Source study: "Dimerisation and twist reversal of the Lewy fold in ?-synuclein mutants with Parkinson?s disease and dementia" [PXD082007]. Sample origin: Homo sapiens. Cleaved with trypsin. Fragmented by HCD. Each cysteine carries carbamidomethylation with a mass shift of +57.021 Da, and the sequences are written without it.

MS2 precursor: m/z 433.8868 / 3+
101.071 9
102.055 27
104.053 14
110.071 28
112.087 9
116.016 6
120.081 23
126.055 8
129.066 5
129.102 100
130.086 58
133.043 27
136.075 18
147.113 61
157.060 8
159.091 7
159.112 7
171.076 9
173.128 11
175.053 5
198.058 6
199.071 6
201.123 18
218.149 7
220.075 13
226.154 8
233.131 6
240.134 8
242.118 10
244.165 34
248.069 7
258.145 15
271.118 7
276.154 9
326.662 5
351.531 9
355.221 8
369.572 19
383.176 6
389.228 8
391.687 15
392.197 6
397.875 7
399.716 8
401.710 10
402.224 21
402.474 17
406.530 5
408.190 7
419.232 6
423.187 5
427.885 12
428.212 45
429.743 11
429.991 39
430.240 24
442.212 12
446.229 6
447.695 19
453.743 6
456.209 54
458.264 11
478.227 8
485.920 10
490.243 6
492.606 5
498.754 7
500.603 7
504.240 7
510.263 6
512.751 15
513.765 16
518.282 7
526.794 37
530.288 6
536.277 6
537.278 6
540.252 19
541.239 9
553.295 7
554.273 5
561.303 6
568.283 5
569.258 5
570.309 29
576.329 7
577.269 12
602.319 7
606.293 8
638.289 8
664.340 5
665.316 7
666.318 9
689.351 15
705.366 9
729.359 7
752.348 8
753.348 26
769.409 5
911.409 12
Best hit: CSHRLQELEK (99%)
PTMs: only the fixed ones | Molecular formula: C53H90N18O18S | Precursor error: -1.2 ppm | Explained intensity: 48% | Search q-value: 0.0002 | Residues whose order the peaks leave open: L5-Q6
Peak identities: immonium Q 101.071 | immonium E 102.055 | immonium H 110.071 | immonium R-NH3 112.087 | y1-H2O 129.102 | y1-NH3 130.086 | a1 133.043 | y1 147.113 | a2 220.075 | b2 248.069 | y2-H2O 258.145 | b4^2+ 271.118 | y2 276.154 | y8^3+ 351.531 | b6-NH3^2+ 383.176 | b6^2+ 391.687 | prec-H2O^3+ 427.885 | prec-NH3^3+ 428.212 | b7-NH3^2+ 447.695 | b7^2+ 456.209 | y7^2+ 458.264 | b8-NH3^2+ 504.240 | b8^2+ 512.751 | y4 518.282 | y8^2+ 526.794 | y9-H2O^2+ 561.303 | y9^2+ 570.309 | b9^2+ 577.269 | b7 911.409